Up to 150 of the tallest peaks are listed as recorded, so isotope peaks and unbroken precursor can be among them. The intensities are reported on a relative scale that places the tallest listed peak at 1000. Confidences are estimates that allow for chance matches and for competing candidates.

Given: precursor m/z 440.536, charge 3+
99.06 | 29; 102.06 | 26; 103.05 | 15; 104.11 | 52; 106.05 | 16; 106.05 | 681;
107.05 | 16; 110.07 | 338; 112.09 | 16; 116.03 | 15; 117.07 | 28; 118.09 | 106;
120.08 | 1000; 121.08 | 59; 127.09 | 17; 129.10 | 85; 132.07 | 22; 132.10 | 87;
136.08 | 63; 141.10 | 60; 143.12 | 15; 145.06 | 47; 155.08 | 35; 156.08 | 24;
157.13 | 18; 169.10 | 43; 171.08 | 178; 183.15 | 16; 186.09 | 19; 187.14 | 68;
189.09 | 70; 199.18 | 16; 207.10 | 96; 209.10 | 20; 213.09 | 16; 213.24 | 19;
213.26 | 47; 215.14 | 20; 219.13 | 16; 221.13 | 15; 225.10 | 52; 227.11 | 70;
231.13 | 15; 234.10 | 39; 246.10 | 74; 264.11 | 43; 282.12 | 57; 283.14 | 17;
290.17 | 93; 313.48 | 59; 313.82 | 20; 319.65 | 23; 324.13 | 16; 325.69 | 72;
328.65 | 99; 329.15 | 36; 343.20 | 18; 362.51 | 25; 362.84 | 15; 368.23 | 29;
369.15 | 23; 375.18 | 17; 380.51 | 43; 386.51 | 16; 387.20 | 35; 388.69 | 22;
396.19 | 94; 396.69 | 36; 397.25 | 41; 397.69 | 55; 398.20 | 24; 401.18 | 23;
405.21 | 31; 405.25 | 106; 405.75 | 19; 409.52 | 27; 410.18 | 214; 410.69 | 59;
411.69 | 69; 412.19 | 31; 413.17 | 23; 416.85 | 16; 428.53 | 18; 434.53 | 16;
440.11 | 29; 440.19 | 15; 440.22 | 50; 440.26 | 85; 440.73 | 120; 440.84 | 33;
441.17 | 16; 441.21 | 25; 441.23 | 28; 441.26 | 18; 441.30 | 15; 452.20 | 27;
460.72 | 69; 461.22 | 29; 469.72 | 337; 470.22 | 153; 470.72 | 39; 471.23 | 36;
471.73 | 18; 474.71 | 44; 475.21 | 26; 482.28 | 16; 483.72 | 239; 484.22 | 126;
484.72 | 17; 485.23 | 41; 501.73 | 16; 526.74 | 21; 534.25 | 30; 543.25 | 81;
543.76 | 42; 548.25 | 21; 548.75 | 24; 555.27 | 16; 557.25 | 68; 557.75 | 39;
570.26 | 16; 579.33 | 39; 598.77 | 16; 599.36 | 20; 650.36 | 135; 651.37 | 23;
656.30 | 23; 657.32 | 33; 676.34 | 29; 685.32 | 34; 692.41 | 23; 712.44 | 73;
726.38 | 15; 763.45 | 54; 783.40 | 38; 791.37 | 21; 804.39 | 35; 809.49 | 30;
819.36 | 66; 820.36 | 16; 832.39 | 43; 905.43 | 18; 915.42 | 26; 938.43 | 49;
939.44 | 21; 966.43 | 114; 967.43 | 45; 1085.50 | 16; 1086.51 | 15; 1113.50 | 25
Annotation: 106.05 = y1, 207.10 = y2, 145.06 = b2, 282.12 = b3, 369.15 = b4, 656.30 = b6, 328.65 = b6(2+), 819.36 = b7, 410.18 = b7(2+), 966.43 = b8, 483.72 = b8(2+), 1113.50 = b9, 557.25 = b9(2+), 189.09 = y2-H2O, 264.11 = b3-H2O, 319.65 = b6-H2O(2+), 401.18 = b7-H2O(2+), 474.71 = b8-H2O(2+), 548.25 = b9-H2O(2+), 598.77 = b10-H2O(2+), 117.07 = a2, 791.37 = a7, 938.43 = a8, 1085.50 = a9, 434.53 = precursor-H2O(3+), 225.10 = SH internal, 375.18 = SMR internal, 110.07 = imm. H, 112.09 = imm. R-NH3, 120.08 = imm. F, 136.08 = imm. Y, 107.05 = y1+i, 121.08 = imm. F+i, 329.15 = b6(2+)+i, 410.69 = b7(2+)+i, 475.21 = b8-H2O(2+)+i, 484.22 = b8(2+)+i, 484.72 = b8(2+)+2i, 548.75 = b9-H2O(2+)+i, 557.75 = b9(2+)+i, 820.36 = b7+i, 939.44 = a8+i, 967.43 = b8+i, 1086.51 = a9+i
First choice: GSHSMRYFFTS
How sure: confident, 99%
Alternatives: -
Modified residues: none
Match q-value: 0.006
Source protein: HLA class I histocompatibility antigen, A alpha chain (HLA-A, P04439)
Species: Homo sapiens
Neutral mass: 1318.586 Da

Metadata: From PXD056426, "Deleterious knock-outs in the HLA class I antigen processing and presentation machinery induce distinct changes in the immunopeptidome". Taxon: Homo sapiens. Recorded for this sample: strain: HAP1; material: cultured cells; extract: HLA class I immunopeptides (W6/32 immunoprecipitation). These are peptides measured without any protease digest. Fragmentation by HCD; spectra measured on Q Exactive HF.